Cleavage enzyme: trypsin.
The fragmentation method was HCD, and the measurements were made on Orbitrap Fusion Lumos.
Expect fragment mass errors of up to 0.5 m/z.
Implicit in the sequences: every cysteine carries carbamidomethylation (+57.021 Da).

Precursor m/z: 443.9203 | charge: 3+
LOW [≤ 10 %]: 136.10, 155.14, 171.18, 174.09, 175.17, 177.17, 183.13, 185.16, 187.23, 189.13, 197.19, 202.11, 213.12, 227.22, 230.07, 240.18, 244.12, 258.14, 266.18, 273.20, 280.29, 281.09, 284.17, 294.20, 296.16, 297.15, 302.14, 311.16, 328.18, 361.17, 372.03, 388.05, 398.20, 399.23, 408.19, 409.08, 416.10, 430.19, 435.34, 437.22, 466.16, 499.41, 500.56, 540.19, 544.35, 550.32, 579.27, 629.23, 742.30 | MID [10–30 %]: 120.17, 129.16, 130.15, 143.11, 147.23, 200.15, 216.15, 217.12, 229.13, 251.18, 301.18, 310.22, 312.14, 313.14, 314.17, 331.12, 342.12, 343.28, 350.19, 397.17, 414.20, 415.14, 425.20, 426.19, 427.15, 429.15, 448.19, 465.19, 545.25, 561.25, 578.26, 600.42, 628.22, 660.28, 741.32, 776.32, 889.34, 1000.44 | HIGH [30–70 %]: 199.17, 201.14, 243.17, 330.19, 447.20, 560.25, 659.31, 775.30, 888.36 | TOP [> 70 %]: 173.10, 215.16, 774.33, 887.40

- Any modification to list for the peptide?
  No, none.

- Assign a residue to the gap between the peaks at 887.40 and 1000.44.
  The peaks are 113.04 apart, matching leucine or isoleucine (L/I) with residue mass 113.08.

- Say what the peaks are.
  immonium Y = 136.10, y1 = 147.23, a2 = 215.16, b2 = 243.17, y2 = 310.22, b3-H2O = 312.14, b3 or y5++ = 330.19, b4-H2O = 425.20, y3-H2O = 429.15, y3 = 447.20, y3 13C = 448.19, y9++ = 544.35, y4 = 560.25, y4 13C = 561.25, y5 = 659.31, y5 13C = 660.28, y6 = 774.33, y6 13C = 775.30, y7 = 887.40, y7 13C = 888.36, y8 = 1000.44

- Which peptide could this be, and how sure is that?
  IESLLDVLHYK (confident)